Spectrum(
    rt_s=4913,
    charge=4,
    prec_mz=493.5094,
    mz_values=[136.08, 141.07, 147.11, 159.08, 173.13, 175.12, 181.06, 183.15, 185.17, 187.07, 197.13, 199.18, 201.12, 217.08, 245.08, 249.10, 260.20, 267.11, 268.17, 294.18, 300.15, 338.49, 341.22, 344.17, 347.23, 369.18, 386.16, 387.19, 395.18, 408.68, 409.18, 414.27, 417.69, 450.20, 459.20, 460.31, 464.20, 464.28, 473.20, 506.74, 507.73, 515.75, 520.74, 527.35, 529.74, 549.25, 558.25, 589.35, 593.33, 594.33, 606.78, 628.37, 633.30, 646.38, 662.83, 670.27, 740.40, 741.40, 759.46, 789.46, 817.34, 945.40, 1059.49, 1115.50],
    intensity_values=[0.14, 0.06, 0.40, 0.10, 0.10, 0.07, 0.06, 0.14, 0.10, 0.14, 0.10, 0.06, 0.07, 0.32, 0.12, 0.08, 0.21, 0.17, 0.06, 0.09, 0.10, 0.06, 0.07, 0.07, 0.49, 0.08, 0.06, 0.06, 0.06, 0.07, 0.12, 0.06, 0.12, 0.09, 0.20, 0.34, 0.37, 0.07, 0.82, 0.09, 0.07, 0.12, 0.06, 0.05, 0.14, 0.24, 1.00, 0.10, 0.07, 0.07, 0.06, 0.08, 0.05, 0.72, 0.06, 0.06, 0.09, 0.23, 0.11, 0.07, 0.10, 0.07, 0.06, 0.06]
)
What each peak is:
147.11  y_1 +K
260.20  y_2 +L
347.23  y_3 +S
460.31  y_4 +I
589.35  y_5 +E
646.38  y_6 +G
759.46  y_7 +L
267.11  b_2 +EH
670.27  b_5 +HEH
817.34  b_6 +F
409.18  b_6^2
945.40  b_7 +Q
473.20  b_7^2
529.74  b_8^2 +I
1115.50  b_9 +G
558.25  b_9^2
606.78  b_10^2 +P
628.37  y_6-H2O
249.10  b_2-H2O
464.20  b_7-H2O^2
520.74  b_8-H2O^2
549.25  b_9-H2O^2
159.08  GE-CO internal
173.13  IS-CO internal
187.07  GE internal
201.12  IS internal
268.17  IGP internal
300.15  LGE internal
387.19  GEIS internal
Match: EHHEHFQIGPLGEISLK
Certainty: high
Other possibilities: none close
Chemical formula: C89H135N25O26
Error: +3.8 ppm
Explained intensity: 66%
Species: Homo sapiens
Precursor neutral mass: 1970.008 Da
Order not shown by the fragments: E1-H2, H3-H5

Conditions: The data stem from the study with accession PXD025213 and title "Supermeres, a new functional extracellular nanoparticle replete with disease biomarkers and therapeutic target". The sample was obtained from Homo sapiens. Digestion of the proteins employed trypsin. Instrument and fragmentation method: Q Exactive Plus, HCD.